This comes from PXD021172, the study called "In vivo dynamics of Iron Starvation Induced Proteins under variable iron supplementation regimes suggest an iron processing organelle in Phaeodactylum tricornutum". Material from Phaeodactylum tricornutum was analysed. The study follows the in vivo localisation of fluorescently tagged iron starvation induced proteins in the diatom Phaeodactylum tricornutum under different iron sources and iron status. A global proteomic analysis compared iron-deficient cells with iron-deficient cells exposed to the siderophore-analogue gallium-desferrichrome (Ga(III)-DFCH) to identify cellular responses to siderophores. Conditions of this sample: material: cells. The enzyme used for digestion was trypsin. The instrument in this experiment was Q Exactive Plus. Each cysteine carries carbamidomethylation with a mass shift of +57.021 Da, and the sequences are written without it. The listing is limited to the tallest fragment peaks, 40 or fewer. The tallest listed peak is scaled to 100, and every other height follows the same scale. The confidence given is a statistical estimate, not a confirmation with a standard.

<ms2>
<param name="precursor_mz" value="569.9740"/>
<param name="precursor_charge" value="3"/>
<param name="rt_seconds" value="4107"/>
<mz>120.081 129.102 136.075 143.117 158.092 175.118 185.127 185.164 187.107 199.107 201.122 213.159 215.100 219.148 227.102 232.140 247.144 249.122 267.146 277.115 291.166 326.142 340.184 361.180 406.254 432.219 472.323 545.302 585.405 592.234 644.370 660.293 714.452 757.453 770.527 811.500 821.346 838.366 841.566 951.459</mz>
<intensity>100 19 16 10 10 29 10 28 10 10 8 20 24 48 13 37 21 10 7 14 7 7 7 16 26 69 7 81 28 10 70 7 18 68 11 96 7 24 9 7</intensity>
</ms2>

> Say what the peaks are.
175.118 [y1+], 232.140 [y2+], 361.180 [y3+], 432.219 [y4+], 545.302 [y5+], 644.370 [y6+], 757.453 [y7+], 247.144 [b2+], 838.366 [b8+], 951.459 [b9+], 158.092 [y1-NH3+], 821.346 [b8-NH3+], 219.148 [a2+], 185.127 [int. LA], 185.164 [int. IV-CO], 213.159 [int. IV], 249.122 [int. FE-CO], 277.115 [int. FE], 120.081 [immonium F]

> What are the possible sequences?
FVFESGNGIIVLAEGR
ID confidence: near certain

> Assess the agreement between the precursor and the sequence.
Against the calculated m/z of 569.9737, the error is +0.6 ppm.

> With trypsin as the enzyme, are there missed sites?
Count: 0.

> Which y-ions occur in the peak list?
y1, y2, y3, y4, y5, y6 and y7.

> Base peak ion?
Assignment for m/z 120.081: immonium F, i.e. the immonium ion of phenylalanine.